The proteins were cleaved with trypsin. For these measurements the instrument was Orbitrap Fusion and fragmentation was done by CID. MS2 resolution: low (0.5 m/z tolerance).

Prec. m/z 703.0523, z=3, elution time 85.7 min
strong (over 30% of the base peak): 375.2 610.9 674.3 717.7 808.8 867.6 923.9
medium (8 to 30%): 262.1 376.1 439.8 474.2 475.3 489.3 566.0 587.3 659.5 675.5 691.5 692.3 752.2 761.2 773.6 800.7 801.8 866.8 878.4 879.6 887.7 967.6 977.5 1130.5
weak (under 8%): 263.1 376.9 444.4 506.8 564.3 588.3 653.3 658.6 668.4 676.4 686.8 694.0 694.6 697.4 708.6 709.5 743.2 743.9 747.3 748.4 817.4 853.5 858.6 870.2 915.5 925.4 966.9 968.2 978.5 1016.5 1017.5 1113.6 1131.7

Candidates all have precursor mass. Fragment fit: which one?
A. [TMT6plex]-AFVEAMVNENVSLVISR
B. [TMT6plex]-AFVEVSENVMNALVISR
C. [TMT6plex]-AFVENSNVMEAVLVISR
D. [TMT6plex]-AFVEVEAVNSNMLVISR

Choice A, [TMT6plex]-AFVEAMVNENVSLVISR. Tally of matched b and y ions: 15 for A, 6 for B, 8 for C and 5 for D.

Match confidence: confident
Peaks accounted for:
717.7  b11²⁺
923.9  b15²⁺
674.3  y6
375.2  y3
610.9  b9²⁺
866.8  b14²⁺
474.2  y4
262.1  y2
878.4  b6
489.3  b7²⁺
977.5  b7
1130.5  y10
566.0  y10²⁺
675.5  y6 M+1
376.1  y3 M+1
773.6  y7
761.2  b12²⁺
587.3  y5
475.3  y4 M+1
439.8  b6²⁺
978.5  b7 M+1
817.4  b13²⁺
1131.7  y10 M+1
747.3  b5
1113.6  y10-NH3
1016.5  y9
748.4  b5 M+1
1017.5  y9 M+1
966.9  b16²⁺
444.4  y8²⁺